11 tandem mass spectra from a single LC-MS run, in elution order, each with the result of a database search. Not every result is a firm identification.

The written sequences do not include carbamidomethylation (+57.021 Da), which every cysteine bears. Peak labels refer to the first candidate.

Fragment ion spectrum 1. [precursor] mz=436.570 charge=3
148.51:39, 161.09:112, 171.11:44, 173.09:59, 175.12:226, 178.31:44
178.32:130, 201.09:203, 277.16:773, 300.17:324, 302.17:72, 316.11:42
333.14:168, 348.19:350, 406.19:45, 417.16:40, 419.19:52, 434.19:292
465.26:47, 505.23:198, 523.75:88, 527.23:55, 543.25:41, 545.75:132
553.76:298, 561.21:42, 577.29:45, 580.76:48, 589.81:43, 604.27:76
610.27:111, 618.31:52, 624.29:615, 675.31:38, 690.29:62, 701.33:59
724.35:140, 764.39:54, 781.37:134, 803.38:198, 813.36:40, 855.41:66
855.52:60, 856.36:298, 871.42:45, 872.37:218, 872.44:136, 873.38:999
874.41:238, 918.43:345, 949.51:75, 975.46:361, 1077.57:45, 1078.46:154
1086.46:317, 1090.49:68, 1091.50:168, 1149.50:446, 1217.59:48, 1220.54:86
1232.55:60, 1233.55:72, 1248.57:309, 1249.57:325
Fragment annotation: {"949.51": "c8", "1077.57": "c9 +Q", "589.81": "c10++ +T"}
Top hit: QINDYVAKQTK
Conf.: 0.75
Another precursor seems to contribute: AEDTALYHCAR (3+), giving y1 175.12, b2 201.09, b3 316.11, y3 406.19, b4 417.16, y4 543.25

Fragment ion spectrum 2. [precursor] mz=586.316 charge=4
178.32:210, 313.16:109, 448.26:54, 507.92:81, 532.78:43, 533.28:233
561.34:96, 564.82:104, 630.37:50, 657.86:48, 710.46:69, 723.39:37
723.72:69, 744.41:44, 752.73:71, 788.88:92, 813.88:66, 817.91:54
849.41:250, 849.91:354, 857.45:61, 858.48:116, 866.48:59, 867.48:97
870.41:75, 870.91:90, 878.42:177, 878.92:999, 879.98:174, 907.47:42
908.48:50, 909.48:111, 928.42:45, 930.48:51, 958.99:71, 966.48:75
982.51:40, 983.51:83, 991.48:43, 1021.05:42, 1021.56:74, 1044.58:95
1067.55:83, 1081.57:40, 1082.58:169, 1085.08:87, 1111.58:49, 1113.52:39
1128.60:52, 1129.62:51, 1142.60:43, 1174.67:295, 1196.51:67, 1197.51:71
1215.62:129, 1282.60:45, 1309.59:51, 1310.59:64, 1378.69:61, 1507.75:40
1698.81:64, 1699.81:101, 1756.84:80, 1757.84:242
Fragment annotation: {"564.82": "z10++", "657.86": "z11++ +W", "857.45": "z15++", "723.39": "z19+++", "630.37": "c6", "744.41": "c7 +N", "1215.62": "c11", "1378.69": "c12 +Y", "817.91": "c14++ +QQ", "930.48": "c16++ +KP", "958.99": "c17++ +G", "710.46": "z7+H", "723.72": "z19+++ M+1"}
Top hit: ASQGIRNDLGWYQQKPGKAPK
Conf.: 0.90

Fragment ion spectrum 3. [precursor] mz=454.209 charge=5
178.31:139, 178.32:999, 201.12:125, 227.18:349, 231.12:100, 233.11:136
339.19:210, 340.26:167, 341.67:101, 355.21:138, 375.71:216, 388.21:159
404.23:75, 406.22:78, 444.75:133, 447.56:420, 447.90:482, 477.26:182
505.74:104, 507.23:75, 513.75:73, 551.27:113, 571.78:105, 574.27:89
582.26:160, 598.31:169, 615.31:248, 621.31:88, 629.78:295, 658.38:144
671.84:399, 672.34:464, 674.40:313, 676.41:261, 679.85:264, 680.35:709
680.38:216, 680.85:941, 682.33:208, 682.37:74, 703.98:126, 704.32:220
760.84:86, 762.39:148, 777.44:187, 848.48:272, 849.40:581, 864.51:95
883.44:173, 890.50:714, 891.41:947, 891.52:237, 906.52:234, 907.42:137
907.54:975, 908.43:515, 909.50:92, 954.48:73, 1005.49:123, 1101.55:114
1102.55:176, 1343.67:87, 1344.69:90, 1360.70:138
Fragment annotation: {"513.75": "y7++", "505.74": "z7++", "574.27": "z8++ +H", "507.23": "z11+++ +DQE", "621.31": "c5", "629.78": "c10++", "582.26": "c13+++ +HWY", "703.98": "c16+++ +LHD", "704.32": "c16+++ M+1"}
Top hit: VPM(+15.99)M(+15.99)LQDQEHHWYLHDR
Conf.: 0.90

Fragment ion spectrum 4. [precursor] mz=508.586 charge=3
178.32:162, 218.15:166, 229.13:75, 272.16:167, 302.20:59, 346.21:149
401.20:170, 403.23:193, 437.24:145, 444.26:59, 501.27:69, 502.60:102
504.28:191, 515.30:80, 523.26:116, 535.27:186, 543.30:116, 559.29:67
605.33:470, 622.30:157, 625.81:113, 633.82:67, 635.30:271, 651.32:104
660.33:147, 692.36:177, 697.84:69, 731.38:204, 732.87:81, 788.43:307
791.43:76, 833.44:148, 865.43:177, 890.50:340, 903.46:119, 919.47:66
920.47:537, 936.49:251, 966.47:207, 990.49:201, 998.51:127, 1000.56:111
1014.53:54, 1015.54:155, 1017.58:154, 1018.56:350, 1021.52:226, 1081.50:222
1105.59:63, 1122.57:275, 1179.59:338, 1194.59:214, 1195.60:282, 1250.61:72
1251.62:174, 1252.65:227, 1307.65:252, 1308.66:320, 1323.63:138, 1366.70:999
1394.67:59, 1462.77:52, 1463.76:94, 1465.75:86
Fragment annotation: {"218.15": "y2 +AK", "919.47": "y8", "633.82": "y11++ +LM(+15.99)S", "444.26": "z4", "559.29": "z5 +D", "660.33": "z6 +T", "788.43": "z7 +K", "903.46": "z8 +D", "990.49": "z9 +S", "1250.61": "z11 +LM(+15.99)", "625.81": "z11++", "535.27": "c4", "622.30": "c5 +S", "865.43": "c7 +DK", "966.47": "c8 +T", "1081.50": "c9 +D", "1194.59": "c10 +L", "1323.63": "c11 +E", "1394.67": "c12 +A", "697.84": "c12++", "1251.62": "z11+H"}
Top hit: AWLM(+15.99)SDKTDLEAK
Conf.: 0.99
Another precursor seems to contribute: VTQGTTSVVQSFNR (3+), giving y4 523.26, y5 651.32, y8 936.49, y11 1195.60

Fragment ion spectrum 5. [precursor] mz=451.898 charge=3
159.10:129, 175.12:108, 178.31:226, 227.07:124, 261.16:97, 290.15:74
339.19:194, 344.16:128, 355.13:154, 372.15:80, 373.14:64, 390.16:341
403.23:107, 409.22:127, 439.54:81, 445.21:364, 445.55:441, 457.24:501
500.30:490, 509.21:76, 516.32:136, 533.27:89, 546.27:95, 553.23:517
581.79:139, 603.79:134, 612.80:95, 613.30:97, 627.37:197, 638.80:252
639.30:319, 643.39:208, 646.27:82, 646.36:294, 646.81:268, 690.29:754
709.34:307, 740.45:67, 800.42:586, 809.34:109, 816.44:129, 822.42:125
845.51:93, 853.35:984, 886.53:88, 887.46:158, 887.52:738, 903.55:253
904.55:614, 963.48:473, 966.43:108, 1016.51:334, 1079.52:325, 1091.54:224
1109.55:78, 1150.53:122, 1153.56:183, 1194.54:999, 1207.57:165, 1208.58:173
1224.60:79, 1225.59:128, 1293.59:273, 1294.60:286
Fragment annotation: {"339.19": "z3 +HAK", "709.34": "z7", "822.42": "z8 +L", "1109.55": "z10 +WT", "1207.57": "b11", "533.27": "c4", "646.36": "c5 +L", "887.46": "c8 +SPG", "1016.51": "c9 +E", "1153.56": "c10 +H", "1224.60": "c11 +A", "1225.59": "z11+H", "1208.58": "b11 M+1"}
Top hit: IDWTLSPGEHAK
Conf.: 0.90
Another precursor seems to contribute: EDQYHYLLDR (3+), giving y1 175.12, y2 290.15, b3 373.14, y3 403.23, y4 516.32, y6 816.44

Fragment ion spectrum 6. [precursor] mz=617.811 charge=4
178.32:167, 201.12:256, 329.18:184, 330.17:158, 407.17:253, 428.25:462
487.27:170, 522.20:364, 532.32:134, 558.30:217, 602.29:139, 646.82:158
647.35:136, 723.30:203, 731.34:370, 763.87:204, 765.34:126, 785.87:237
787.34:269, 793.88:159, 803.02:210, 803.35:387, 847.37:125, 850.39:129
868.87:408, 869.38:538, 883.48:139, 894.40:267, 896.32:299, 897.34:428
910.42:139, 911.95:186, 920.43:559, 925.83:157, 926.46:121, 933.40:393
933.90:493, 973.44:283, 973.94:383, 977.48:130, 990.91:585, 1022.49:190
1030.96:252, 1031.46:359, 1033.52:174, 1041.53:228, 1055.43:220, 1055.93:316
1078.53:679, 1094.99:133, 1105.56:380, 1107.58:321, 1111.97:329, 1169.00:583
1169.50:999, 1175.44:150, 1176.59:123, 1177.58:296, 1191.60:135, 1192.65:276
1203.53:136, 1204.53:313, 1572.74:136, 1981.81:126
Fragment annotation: {"793.88": "z15++", "911.95": "z17++ +HV", "532.32": "c5", "647.35": "c6 +D", "883.48": "c8 +HV", "1041.53": "c20++", "1105.56": "c21++ +Q"}
Top hit: TRVTGDHVDLTTCPLAAGAQQEK
Conf.: 0.90

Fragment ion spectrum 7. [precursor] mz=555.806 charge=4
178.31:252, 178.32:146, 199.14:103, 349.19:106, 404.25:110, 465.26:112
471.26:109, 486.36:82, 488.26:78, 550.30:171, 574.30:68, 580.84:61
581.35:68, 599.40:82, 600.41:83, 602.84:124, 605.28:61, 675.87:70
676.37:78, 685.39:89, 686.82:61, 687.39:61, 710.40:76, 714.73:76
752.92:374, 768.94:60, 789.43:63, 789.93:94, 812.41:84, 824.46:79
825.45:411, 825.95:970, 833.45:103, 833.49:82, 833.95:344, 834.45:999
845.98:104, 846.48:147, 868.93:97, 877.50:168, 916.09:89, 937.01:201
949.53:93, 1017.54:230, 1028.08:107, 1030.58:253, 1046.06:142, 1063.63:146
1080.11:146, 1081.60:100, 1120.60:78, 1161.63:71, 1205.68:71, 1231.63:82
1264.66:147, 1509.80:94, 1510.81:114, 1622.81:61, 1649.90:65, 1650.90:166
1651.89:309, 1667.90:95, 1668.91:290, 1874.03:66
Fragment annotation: {"599.40": "z5", "602.84": "z10++", "824.46": "z14++", "937.01": "z16++ +QP", "349.19": "c3 +M(+15.99)LA", "574.30": "c5 +QP", "687.39": "c6 +L", "1017.54": "c9 +KDS", "1231.63": "c11 +DV", "1622.81": "c14 +EVY", "868.93": "c15++ +N", "1046.06": "c18++ +IIK", "1028.08": "y18-H2O++", "486.36": "z4+H", "600.41": "z5+H", "1205.68": "z10+H", "1874.03": "z16+H"}
Top hit: M(+15.99)LAQPLKDSDVEVYNIIKK
Conf.: 0.90

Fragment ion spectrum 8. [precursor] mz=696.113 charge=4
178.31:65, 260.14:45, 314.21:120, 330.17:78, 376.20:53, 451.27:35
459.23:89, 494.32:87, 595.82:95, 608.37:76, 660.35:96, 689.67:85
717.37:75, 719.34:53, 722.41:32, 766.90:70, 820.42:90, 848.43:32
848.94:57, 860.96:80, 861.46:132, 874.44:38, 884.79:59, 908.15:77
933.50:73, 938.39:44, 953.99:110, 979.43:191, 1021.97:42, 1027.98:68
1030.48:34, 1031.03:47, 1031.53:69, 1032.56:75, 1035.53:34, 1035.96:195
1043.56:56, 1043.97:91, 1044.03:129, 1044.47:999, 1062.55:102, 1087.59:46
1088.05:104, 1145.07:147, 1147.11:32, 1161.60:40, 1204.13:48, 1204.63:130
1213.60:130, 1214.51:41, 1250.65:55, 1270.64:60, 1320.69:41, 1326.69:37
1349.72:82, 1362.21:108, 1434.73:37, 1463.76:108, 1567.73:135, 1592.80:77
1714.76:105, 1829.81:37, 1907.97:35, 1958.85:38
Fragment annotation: {"494.32": "z4", "608.37": "z5 +N", "722.41": "z6 +N", "933.50": "z9 +GGP", "1062.55": "z10 +E", "595.82": "z11++ +K", "660.35": "z12++ +E", "717.37": "z13++ +N", "766.90": "z14++ +V", "848.43": "z15++ +Y", "1032.56": "z18++ +RIV", "1204.13": "z21++ +DLD", "376.20": "c3 +NFP", "719.34": "c6 +DLD", "1087.59": "c9 +RIV", "1250.65": "c10 +Y", "1349.72": "c11 +V", "1463.76": "c12 +N", "1592.80": "c13 +E", "860.96": "c14++ +K", "953.99": "c16++ +EG", "1031.03": "c18++ +GP", "1088.05": "c19++ +N", "1145.07": "c20++ +N", "1213.60": "c21++ +H", "1326.69": "c23++ +LL", "884.79": "c23+++", "1320.69": "z12+H", "1434.73": "z13+H", "848.94": "z15++ M+1", "861.46": "c14++ M+1", "1031.53": "c18++ M+1", "1204.63": "z21++ M+1"}
Top hit: NFPDLDRIVYVNEKEGGPNNHLLK
Conf.: 0.99

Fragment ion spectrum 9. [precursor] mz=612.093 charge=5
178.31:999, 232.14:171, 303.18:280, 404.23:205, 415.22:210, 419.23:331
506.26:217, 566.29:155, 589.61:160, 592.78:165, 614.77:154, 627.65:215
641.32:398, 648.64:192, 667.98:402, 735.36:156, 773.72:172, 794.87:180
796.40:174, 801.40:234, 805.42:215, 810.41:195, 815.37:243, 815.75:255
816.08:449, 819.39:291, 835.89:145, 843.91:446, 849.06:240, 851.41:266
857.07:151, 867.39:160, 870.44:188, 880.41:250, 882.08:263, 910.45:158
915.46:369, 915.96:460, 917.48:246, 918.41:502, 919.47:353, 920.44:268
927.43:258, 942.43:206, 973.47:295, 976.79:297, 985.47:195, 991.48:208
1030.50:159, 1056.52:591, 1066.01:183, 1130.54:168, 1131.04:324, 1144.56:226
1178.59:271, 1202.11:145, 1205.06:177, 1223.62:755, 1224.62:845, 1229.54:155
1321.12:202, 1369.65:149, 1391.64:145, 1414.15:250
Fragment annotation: {"415.22": "z3 +HFK", "927.43": "z7", "614.77": "z9++ +DW", "735.36": "z11++ +LK", "667.98": "z15+++", "880.41": "z20+++", "942.43": "z22+++ +EG", "419.23": "c4", "506.26": "c5 +S", "805.42": "c7 +IW", "919.47": "c8 +N", "1056.52": "c9 +H", "641.32": "c11++ +QP", "794.87": "c13++ +CF", "851.41": "c14++ +L", "915.46": "c15++ +K", "1066.01": "c17++ +DW", "1130.54": "c18++ +E", "1229.54": "z9+H", "915.96": "c15++ M+1", "1131.04": "c18++ M+1"}
Top hit: SKEGSIWNHQPCFLKDWEM(+15.99)HVHFK
Conf.: 0.99

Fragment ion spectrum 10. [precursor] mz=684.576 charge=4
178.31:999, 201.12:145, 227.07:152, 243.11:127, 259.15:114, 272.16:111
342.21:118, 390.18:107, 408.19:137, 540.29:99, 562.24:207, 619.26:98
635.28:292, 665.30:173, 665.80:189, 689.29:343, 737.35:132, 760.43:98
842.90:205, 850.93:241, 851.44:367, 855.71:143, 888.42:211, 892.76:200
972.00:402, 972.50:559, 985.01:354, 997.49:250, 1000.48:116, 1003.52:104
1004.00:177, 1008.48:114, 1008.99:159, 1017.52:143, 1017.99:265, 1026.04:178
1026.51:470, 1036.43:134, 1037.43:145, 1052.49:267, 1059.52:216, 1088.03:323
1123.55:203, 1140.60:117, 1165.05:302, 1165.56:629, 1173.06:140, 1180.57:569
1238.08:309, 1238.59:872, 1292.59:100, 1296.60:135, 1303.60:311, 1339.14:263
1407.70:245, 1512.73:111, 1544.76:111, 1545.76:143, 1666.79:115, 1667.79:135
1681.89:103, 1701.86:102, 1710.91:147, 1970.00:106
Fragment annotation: {"635.28": "y6", "1037.43": "y9 +LEC", "1173.06": "y20++", "562.24": "z5", "619.26": "z6 +G", "1165.05": "z20++", "1238.59": "z21++ +F", "408.19": "c3 +QDF", "1088.03": "c18++", "1123.55": "c19++ +A", "1180.57": "c20++ +N", "1238.08": "c21++ +D", "1303.60": "c22++ +M", "227.07": "b2-NH3", "243.11": "int(GAN)", "1165.56": "z20++ M+1"}
Top hit: QDFNITDISLLEH(+15.99)RLECGANDMK
Conf.: 0.95

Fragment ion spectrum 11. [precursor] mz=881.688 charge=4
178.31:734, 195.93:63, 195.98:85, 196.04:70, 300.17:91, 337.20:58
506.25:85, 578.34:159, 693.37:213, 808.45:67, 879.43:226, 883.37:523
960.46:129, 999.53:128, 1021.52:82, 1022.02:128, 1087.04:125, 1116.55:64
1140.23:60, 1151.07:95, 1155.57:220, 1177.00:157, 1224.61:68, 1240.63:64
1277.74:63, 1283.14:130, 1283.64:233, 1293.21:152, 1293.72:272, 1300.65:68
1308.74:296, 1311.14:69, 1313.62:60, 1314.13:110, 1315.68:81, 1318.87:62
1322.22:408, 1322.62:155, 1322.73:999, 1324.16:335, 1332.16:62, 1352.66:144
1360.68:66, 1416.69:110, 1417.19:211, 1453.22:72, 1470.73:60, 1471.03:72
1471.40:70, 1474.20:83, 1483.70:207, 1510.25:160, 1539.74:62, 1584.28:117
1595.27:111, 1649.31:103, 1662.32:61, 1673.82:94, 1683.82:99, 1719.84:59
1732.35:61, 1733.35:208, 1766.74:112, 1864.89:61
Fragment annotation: {"808.45": "y14++", "506.25": "z4", "960.46": "z8", "1116.55": "z9 +R", "1021.52": "z18++", "1087.04": "z19++ +M", "1151.07": "z20++ +Q", "1416.69": "z25++", "1474.20": "z26++ +D", "337.20": "c2 +YR", "578.34": "c4 +LQ", "693.37": "c5 +D", "879.43": "c7 +EG", "1224.61": "c10 +TPF", "1352.66": "c11 +Q", "1483.70": "c12 +M", "1283.14": "c22++", "1510.25": "c26++", "1683.82": "c29++ +FEA", "1315.68": "y11-NH3", "1022.02": "z18++ M+1", "1283.64": "c22++ M+1", "1417.19": "z25++ M+1"}
Top hit: YRLQDEGTPFQMDPETGLITVREPLDFEAR
Conf.: 0.90

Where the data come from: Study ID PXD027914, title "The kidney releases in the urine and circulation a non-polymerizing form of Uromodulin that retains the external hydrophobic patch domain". Source organism: Homo sapiens. Sample conditions: method: Orbitrap Fusion Lumos, trypsin digest, EThcD. Enzyme: trypsin. Fragmentation was done with EThcD.